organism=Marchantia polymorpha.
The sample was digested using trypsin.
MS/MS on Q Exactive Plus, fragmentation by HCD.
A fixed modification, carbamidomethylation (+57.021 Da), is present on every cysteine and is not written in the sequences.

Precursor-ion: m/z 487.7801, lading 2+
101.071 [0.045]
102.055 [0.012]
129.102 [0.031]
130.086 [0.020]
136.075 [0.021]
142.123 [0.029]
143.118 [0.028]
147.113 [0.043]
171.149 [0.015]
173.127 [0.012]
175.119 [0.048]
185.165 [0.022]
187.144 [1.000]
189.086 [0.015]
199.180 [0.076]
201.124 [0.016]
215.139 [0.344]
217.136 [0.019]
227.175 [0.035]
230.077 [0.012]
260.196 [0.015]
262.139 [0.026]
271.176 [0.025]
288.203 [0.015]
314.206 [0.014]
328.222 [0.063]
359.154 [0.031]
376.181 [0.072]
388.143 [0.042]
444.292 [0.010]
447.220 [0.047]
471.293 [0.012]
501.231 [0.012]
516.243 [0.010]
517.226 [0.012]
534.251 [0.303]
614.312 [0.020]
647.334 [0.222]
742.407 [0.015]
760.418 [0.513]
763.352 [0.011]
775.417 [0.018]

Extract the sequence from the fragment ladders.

The 2+ precursor at m/z 487.7801 corresponds to a neutral mass of 973.546 Da.

y-ion ladder, read starting at the C-terminus, from H2O plus a proton (19.018):
y1 147.113: +128.095 = K
y2 262.139: +115.026 = D
y3 376.181: +114.042 = N
y4 447.220: +71.039 = A
y5 534.251: +87.031 = S
y6 647.334: +113.083 = L/I
y7 760.418: +113.084 = L/I
Step from the final y ion to the whole peptide (MH+): 214.13 = a gap consistent with L/I + T

b ladder, read from the N-terminal end, beginning with a proton (1.007):
b2 215.139: +214.132 = a gap consistent with L/I + T
b3 328.222: +113.083 = L/I

From these steps alone: [214.132]LLSANDK. Each L may be isoleucine.

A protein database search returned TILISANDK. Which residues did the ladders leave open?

Gap 214.132 -> TI (214.132)
Total: 973.544 Da calculated, 973.546 Da from the precursor.

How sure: very strong
Peak identities:
| m/z | ion |
|---|---|
| 129.102 | y1-H2O |
| 130.086 | y1-NH3 |
| 147.113 | y1 |
| 173.127 | internal IS-CO |
| 187.144 | a2 |
| 199.180 | internal IL-CO |
| 201.124 | internal IS |
| 215.139 | b2 |
| 227.175 | internal IL |
| 230.077 | internal ND |
| 262.139 | y2 |
| 314.206 | internal LIS |
| 328.222 | b3 |
| 359.154 | y3-NH3 |
| 376.181 | y3 |
| 388.143 | internal SAND |
| 447.220 | y4 |
| 516.243 | y5-H2O |
| 517.226 | y5-NH3 |
| 534.251 | y5 |
| 647.334 | y6 |
| 742.407 | y7-H2O |
| 760.418 | y7 |